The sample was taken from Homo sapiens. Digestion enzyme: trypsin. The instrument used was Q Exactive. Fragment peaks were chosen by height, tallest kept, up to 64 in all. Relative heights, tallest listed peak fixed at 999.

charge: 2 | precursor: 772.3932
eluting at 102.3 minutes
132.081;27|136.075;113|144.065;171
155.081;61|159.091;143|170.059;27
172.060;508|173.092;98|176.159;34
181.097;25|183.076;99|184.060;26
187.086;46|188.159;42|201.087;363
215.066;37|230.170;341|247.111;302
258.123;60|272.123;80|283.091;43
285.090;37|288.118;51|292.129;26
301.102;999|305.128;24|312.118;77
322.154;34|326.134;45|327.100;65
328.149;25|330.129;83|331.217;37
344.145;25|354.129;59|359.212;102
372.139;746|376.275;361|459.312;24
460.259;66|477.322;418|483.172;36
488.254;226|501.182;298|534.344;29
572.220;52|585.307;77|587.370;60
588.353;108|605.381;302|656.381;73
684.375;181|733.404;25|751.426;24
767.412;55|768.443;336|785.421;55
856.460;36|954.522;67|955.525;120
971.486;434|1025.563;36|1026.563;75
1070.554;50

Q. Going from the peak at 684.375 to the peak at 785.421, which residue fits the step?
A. The difference is 101.046, which corresponds to threonine (T), residue mass 101.048.

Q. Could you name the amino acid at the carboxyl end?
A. Methionine, i.e. M.

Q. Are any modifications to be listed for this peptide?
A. Yes. Reportable: a TMT 6/10/11-plex tag on the N-terminus.

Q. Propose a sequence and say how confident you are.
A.
* (tmt)-EEPVTADVINPM - 90%

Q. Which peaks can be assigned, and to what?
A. tag ion at 230.170, y2 at 247.111, a1 at 331.217, b1 at 359.212, a2 at 460.259, b2 at 488.254, b3 at 585.307, a4 at 656.381, b4 at 684.375, b5-H2O at 767.412, b5 at 785.421, b6 at 856.460, b7 at 971.486, b8 at 1070.554

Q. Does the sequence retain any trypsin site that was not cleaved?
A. None were missed.

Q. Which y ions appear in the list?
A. y2.

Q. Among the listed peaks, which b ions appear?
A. b1, b2, b3, b4, b5, b6, b7 and b8.